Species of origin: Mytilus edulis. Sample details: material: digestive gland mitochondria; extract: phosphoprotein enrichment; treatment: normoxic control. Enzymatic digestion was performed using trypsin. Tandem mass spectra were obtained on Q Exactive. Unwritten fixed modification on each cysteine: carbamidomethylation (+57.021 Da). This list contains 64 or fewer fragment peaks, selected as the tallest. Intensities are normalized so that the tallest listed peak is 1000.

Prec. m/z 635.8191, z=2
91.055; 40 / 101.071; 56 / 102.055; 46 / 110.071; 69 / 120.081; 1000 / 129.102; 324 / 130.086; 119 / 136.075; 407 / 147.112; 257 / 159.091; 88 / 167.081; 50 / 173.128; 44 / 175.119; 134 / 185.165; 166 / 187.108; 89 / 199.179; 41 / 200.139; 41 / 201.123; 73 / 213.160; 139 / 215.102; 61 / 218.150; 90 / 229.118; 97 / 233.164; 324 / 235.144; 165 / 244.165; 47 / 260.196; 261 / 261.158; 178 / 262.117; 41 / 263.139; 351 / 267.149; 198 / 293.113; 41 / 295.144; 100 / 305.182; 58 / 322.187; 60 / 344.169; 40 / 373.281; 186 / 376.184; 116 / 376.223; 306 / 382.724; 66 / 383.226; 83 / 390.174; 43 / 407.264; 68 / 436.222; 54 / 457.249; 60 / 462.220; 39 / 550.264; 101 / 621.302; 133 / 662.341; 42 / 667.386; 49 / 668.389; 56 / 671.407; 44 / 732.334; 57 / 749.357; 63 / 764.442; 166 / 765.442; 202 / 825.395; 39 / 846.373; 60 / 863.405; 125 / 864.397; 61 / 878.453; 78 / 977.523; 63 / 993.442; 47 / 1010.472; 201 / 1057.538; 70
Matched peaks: 147.112 y(1) | 218.150 y(2) | 305.182 y(3) | 436.222 y(4) | 550.264 y(5) | 621.302 y(6) | 749.357 y(7) | 863.405 y(8) | 1010.472 y(9) | 261.158 b(2) | 129.102 y(1)-H2O | 130.086 y(1)-NH3 | 200.139 y(2)-H2O | 201.123 y(2)-NH3 | 732.334 y(7)-NH3 | 846.373 y(8)-NH3 | 993.442 y(9)-NH3 | 233.164 a(2) | 390.174 internal FNQ | 101.071 immonium Q | 120.081 immonium F
Peptide call: IFFNQANMSAK (prob. 99%)
PTMs: none
Formula: C57H87N15O16S
Calculated monoisotopic mass: 1269.6176 Da
Precursor mass error: +4.8 ppm
Explained intensity: 43%
Cleavages seen: 9 of 10
Order not fixed by the main ion series: I1-F2